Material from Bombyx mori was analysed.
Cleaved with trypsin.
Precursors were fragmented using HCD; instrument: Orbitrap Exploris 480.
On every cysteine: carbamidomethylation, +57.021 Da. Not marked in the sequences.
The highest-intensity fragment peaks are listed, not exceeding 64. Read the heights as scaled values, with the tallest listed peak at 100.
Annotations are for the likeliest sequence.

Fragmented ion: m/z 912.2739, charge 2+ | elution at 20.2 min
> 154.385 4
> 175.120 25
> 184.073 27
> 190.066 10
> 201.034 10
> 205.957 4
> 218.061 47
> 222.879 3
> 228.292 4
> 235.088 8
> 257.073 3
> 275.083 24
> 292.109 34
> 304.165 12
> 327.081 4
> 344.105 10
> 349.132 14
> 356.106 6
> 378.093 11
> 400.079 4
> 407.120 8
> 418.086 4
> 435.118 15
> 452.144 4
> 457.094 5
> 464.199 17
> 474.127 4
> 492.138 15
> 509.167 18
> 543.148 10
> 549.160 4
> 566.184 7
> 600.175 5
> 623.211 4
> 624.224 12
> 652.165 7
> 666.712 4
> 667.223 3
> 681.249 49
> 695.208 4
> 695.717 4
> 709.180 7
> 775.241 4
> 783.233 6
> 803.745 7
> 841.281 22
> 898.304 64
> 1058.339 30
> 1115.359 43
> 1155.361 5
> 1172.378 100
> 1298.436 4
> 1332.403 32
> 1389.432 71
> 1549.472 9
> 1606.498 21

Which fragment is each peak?
| m/z | ion |
|---|---|
| 175.120 | y1 |
| 304.165 | y2 |
| 464.199 | y3 |
| 624.224 | y4 |
| 681.249 | y5 |
| 841.281 | y6 |
| 898.304 | y7 |
| 1058.339 | y8 |
| 1115.359 | y9 |
| 1172.378 | y10 |
| 1332.403 | y11 |
| 666.712 | y11 2+ |
| 1389.432 | y12 |
| 695.208 | y12 2+ |
| 1549.472 | y13 |
| 775.241 | y13 2+ |
| 1606.498 | y14 |
| 803.745 | y14 2+ |
| 218.061 | b2 |
| 275.083 | b3 |
| 435.118 | b4 |
| 492.138 | b5 |
| 652.165 | b6 |
| 709.180 | b7 |
| 1155.361 | y10-NH3 |
| 257.073 | b3-H2O |
| 474.127 | b5-H2O |
| 190.066 | a2 |
| 407.120 | a4 |
| 378.093 | internal-CGC |

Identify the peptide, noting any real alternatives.
1. GCGCGCGGCGCGCCER - 0.99

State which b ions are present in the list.
b2, b3, b4, b5, b6 and b7.

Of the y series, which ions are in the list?
y1, y2, y3, y4, y5, y6, y7, y8, y9, y10, y11, y12, y13 and y14.